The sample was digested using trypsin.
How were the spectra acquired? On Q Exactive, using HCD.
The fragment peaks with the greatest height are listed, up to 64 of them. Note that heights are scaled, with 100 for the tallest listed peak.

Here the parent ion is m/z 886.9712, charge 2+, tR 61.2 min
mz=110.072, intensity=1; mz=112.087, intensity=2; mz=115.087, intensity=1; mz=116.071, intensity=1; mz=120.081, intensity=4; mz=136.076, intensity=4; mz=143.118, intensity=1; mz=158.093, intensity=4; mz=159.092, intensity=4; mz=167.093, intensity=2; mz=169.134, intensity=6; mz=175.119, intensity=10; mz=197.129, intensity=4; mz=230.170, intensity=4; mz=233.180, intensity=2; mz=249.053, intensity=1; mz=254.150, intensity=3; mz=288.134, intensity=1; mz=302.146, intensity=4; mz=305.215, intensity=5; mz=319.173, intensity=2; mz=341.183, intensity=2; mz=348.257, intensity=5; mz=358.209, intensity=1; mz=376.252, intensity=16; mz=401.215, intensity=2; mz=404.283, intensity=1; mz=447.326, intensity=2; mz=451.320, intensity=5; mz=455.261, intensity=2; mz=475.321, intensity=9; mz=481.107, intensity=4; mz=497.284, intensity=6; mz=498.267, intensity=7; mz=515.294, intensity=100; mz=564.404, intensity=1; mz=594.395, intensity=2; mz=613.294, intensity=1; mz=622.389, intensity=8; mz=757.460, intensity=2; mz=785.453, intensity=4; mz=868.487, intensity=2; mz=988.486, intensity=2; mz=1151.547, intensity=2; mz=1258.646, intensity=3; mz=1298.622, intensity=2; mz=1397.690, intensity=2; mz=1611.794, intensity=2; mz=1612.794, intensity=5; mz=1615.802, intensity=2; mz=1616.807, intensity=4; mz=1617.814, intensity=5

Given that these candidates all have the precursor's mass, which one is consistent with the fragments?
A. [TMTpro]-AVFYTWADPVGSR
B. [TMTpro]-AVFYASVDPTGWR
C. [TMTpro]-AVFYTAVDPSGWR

Choice A ([TMTpro]-AVFYTWADPVGSR).

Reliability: very high, 99%
Fragment assignments: 515.29 -> y5; 376.25 -> b1; 175.12 -> y1; 475.32 -> b2; 622.39 -> b3; 498.27 -> y5-NH3; 497.28 -> y5-H2O; 169.13 -> internal-PV-CO; 305.22 -> intact tag; 348.26 -> a1; 302.15 -> y3-NH3; 120.08 -> immonium F; 785.45 -> b4; 158.09 -> y1-NH3; 136.08 -> immonium Y; 159.09 -> immonium W; 197.13 -> internal-PV; 254.15 -> internal-PVG; 1258.65 -> b8; 1298.62 -> y11; 112.09 -> immonium R-NH3; 868.49 -> b5-H2O; 447.33 -> a2; 341.18 -> internal-PVGS; 319.17 -> y3; 1397.69 -> y12; 401.22 -> y4-NH3; 988.49 -> y9; 1151.55 -> y10; 594.40 -> a3; 757.46 -> a4; 613.29 -> y6-NH3; 288.13 -> internal-TW